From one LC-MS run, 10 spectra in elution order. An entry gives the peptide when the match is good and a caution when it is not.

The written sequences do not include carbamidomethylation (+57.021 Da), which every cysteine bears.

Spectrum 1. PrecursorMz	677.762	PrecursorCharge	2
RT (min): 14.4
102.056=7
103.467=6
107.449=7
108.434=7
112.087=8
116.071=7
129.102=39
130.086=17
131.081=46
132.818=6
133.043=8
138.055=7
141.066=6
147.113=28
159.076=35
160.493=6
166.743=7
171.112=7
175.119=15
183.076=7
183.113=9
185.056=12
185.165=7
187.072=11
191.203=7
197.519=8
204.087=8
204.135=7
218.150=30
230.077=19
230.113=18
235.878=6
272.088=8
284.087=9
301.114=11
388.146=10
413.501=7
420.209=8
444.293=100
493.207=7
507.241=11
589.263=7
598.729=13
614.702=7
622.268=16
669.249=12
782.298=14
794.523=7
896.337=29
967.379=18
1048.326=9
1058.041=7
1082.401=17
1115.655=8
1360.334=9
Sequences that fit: no confident match

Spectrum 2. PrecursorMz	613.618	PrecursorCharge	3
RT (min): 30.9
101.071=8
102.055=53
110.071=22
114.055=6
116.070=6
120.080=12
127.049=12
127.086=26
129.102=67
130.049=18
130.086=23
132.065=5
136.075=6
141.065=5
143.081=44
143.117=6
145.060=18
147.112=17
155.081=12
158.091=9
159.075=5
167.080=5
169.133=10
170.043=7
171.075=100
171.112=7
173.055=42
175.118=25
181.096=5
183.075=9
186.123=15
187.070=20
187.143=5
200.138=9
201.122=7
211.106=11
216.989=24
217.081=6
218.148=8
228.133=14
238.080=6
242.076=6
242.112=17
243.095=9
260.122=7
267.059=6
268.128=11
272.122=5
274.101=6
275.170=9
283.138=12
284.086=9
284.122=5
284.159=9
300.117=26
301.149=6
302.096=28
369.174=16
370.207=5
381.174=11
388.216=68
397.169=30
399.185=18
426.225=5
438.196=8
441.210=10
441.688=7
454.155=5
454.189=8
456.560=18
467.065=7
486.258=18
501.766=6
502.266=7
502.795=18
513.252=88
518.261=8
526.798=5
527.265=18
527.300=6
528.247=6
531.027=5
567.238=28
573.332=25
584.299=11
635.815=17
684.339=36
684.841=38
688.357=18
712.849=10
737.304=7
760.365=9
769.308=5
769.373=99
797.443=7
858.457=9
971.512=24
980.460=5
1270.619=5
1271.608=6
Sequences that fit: no confident match

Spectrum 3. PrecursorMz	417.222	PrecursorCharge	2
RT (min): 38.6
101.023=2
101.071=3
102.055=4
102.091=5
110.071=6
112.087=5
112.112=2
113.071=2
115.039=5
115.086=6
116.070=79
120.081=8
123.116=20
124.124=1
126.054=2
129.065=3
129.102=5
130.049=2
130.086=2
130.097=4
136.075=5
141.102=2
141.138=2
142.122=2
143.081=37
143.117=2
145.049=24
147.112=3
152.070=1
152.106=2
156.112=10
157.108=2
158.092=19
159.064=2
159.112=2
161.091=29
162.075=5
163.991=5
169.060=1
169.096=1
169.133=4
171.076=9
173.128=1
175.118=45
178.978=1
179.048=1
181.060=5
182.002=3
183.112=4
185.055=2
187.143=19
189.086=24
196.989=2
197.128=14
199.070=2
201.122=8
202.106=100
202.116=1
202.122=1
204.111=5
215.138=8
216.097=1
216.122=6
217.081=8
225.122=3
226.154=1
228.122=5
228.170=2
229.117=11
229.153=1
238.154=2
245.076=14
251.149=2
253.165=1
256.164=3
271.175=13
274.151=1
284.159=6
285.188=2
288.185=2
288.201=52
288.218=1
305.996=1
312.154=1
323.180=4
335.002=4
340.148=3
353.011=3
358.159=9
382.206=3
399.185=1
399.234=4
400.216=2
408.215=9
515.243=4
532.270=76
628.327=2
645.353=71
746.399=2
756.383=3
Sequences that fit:
* STIDELR (confidence 80%)
Fragment matches:
ion	m/z
immonium E	102.055
immonium R-17	112.087
y_1-18	157.108
y_1-17	158.092
a_2	161.091
b_2-18	171.076
y_1	175.118
int(TI-28)	187.143
b_2	189.086
int(TI-18)	197.128
int(ID-28)	201.122
int(TI)	215.138
int(DE-28)	217.081
int(ID)	229.117
int(DE)	245.076
y_2-17	271.175
b_3-18	284.159
y_2	288.201
y_5^2	323.180
int(IDE-18)	340.148
int(IDE)	358.159
b_4-18	399.185
y_3-18	399.234
y_3-17	400.216
precursor-18^2	408.215
y_4-17	515.243
y_4	532.270
y_5-17	628.327
y_5	645.353
y_6	746.399

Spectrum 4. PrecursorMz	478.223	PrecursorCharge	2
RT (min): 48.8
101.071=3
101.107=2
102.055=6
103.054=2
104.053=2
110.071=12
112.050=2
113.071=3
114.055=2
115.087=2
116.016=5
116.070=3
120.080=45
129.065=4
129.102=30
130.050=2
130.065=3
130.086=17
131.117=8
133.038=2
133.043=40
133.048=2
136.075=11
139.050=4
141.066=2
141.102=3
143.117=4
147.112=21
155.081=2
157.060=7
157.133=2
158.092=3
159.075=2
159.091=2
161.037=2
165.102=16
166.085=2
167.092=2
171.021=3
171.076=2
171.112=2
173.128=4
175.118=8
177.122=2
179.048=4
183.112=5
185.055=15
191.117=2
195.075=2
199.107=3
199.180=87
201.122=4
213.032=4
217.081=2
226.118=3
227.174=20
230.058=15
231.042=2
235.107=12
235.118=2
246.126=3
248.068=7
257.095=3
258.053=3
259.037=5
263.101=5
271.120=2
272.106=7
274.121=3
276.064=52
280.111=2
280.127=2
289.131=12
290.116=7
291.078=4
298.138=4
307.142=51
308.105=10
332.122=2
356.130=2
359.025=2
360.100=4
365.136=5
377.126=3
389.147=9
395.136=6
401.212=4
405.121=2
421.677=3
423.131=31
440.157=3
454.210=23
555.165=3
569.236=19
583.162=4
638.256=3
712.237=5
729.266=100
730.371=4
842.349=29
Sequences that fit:
* LLCDFCK (confidence 95%)
Modifications: only the fixed ones
Molecular formula: C41H66N10O12S2
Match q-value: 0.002
Protein's organism: Brugia malayi
Fragment matches:
ion	m/z
immonium K	101.107
immonium F	120.080
y_1-18	129.102
y_1-17	130.086
immonium C(cam)	133.043
y_1	147.112
a_2	199.180
b_2	227.174
int(DF-28)	235.107
int(LC-28)	246.126
int(CD-28)	248.068
int(DF)	263.101
int(LC)	274.121
int(CD)	276.064
int(FC-28)	280.111
y_2-18	289.131
y_2-17	290.116
y_2	307.142
int(FC)	308.105
y_5-18^2	356.130
y_5^2	365.136
int(LCD)	389.147
y_6^2	421.677
int(CDF)	423.131
y_3	454.210
y_4	569.236
int(CDFC)	583.162
y_5-17	712.237
y_5	729.266
y_6	842.349

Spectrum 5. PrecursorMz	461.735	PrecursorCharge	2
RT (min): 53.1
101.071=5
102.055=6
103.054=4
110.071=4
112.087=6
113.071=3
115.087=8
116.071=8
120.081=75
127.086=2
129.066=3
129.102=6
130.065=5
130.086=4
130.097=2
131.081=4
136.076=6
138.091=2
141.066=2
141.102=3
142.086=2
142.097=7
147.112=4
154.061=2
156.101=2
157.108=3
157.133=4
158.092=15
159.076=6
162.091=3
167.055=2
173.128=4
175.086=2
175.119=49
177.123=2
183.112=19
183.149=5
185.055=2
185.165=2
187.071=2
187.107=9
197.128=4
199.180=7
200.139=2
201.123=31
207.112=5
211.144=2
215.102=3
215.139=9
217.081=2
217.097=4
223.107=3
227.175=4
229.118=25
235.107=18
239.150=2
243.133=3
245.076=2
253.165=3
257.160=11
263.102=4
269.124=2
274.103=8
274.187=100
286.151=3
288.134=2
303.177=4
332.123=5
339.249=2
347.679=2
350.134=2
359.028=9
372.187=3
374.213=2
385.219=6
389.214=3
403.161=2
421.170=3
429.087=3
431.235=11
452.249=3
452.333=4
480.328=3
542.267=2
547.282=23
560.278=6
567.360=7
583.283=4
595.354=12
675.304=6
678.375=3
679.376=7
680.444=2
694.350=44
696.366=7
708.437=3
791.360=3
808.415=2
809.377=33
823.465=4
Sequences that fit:
* IDFSADVR (confidence 90%)
Modifications: none
Molecular formula: C40H63N11O14
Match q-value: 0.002
Protein's organism: Brugia malayi
Fragment matches:
ion	m/z
immonium R-17	112.087
immonium F	120.081
int(SA-28)	131.081
int(SA-18)	141.066
y_1-18	157.108
y_1-17	158.092
int(SA)	159.076
y_1	175.119
int(AD)	187.071
int(DV-28)	187.107
a_2	201.123
int(FS-28)	207.112
int(DV)	215.102
int(FS-18)	217.097
b_2	229.118
int(FS)	235.107
y_2-17	257.160
int(DF)	263.102
int(SAD)	274.103
y_2	274.187
int(DFS-18)	332.123
y_6^2	347.679
int(DFS)	350.134
y_3-17	372.187
y_3	389.214
int(DFSA)	421.170
y_5	547.282
y_6	694.350
y_7-18	791.360
y_7	809.377

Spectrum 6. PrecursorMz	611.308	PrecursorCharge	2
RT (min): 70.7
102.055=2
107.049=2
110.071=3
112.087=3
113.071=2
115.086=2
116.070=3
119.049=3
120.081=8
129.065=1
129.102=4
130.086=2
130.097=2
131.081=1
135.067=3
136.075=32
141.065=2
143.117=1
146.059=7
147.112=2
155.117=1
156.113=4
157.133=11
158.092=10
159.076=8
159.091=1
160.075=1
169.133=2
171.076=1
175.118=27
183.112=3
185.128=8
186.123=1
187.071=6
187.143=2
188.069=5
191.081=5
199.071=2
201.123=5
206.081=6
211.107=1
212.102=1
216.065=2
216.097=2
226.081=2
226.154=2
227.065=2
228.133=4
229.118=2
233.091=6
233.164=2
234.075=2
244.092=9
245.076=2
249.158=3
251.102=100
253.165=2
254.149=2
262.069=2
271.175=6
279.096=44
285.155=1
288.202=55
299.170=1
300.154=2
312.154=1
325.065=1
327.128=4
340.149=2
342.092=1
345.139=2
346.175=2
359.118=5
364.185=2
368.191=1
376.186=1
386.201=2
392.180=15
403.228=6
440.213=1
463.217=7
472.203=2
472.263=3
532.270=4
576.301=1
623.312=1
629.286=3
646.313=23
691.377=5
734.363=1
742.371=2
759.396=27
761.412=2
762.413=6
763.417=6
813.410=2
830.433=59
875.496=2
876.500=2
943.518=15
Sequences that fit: not identified

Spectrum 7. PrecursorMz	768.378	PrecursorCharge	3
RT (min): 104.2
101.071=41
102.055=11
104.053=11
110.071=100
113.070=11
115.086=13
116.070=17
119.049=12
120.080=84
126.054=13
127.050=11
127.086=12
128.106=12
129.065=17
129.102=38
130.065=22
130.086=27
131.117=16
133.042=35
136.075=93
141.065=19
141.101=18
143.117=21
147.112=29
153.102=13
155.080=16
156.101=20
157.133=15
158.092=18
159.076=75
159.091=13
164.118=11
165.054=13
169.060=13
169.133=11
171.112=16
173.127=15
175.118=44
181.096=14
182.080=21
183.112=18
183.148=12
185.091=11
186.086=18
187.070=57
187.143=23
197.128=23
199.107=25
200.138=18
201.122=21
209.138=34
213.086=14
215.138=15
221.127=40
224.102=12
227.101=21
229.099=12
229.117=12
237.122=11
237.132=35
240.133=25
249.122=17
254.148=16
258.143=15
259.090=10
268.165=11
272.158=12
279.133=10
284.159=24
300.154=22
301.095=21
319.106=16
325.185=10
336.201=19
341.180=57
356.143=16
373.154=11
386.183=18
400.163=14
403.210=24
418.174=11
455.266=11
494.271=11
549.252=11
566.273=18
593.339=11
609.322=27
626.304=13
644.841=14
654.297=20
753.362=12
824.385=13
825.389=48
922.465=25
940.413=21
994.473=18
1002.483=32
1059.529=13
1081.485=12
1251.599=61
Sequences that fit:
* DALCGTVVHVPTLDGTTYPMR (confidence 90%)
Modifications: only the fixed ones
Molecular formula: C99H159N27O32S2
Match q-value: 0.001
Protein's organism: Brugia malayi
Fragment matches:
ion	m/z
immonium M	104.053
immonium H	110.071
immonium C(cam)	133.042
immonium Y	136.075
y_1-17	158.092
a_2	159.076
b_2-18	169.060
y_1	175.118
b_2	187.070
int(GTV-18)	240.133
int(GTV)	258.143
a_3	272.158
b_3	300.154
int(CGT-18)	301.095
int(CGT)	319.106
int(VVH)	336.201
y_3-17	386.183
y_3	403.210
int(CGTV)	418.174
y_4-17	549.252
y_4	566.273
y_11^2	626.304
y_7	825.389
y_17^2	922.465
y_8	940.413
y_18^2	1002.483
y_11	1251.599

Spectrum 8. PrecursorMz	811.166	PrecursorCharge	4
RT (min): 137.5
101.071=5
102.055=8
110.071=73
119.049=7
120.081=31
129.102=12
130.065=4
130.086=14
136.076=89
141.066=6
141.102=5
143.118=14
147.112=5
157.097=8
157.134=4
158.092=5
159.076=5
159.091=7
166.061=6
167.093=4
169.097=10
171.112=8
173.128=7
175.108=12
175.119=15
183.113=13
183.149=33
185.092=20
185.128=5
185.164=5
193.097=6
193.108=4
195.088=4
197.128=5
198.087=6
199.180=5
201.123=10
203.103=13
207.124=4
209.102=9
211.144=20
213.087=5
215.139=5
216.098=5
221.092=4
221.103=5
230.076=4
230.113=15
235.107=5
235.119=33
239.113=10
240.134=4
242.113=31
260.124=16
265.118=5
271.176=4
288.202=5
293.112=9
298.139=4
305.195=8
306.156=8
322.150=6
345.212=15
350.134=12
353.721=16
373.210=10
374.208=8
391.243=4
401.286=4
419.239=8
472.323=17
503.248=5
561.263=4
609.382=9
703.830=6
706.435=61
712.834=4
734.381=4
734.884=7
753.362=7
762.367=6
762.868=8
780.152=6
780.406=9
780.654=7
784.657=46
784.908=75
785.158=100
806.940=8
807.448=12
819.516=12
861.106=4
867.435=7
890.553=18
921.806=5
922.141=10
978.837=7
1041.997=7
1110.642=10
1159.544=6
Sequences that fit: no reliable match

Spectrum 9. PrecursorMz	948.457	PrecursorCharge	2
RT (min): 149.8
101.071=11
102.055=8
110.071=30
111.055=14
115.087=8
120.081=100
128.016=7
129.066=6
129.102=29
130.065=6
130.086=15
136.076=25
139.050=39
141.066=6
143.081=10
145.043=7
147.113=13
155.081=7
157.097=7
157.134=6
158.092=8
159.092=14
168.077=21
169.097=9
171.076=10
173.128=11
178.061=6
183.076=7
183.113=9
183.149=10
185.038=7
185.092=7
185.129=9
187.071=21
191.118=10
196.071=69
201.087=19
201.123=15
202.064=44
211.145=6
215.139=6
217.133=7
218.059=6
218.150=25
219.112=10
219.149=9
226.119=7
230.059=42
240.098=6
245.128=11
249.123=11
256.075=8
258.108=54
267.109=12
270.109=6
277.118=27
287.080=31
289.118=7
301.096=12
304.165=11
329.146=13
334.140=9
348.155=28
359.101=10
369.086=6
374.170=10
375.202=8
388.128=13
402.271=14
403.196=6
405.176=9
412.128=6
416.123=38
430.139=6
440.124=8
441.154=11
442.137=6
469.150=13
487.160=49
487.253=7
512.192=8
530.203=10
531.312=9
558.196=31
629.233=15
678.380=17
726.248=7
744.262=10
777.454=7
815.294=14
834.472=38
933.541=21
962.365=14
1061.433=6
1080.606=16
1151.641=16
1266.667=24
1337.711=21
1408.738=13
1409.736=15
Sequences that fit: no peptide assigned

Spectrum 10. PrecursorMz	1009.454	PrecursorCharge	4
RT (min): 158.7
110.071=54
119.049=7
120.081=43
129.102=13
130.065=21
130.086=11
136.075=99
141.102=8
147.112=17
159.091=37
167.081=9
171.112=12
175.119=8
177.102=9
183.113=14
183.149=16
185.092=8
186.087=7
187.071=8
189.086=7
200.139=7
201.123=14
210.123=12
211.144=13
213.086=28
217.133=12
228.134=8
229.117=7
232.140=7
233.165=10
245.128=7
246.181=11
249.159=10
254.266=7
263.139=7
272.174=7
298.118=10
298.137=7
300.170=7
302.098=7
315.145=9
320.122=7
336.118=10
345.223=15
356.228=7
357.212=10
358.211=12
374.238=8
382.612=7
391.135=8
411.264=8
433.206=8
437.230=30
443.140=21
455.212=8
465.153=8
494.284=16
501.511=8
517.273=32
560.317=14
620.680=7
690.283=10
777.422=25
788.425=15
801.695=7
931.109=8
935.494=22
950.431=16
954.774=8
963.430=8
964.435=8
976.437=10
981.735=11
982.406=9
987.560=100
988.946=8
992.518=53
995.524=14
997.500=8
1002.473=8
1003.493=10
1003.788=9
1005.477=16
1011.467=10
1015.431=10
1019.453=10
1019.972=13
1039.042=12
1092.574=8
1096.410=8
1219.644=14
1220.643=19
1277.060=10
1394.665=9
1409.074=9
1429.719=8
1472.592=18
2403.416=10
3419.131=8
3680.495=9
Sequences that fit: unidentified

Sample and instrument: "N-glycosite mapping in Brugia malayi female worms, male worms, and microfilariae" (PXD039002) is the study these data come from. Organism(s): Brugia malayi. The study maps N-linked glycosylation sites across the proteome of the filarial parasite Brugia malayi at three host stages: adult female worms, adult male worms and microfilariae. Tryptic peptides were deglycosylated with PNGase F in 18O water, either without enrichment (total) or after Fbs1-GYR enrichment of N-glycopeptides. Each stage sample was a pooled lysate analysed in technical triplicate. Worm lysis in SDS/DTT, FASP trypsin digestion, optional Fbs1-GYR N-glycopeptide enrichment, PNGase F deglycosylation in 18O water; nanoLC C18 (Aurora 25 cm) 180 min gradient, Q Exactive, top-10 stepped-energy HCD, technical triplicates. The sample: material: microfilariae; time: microfilariae; treatment: PNGase F deglycosylation in 18O water; extract: total tryptic peptides (no enrichment). Protease for the digest: trypsin. Setup: Q Exactive, HCD.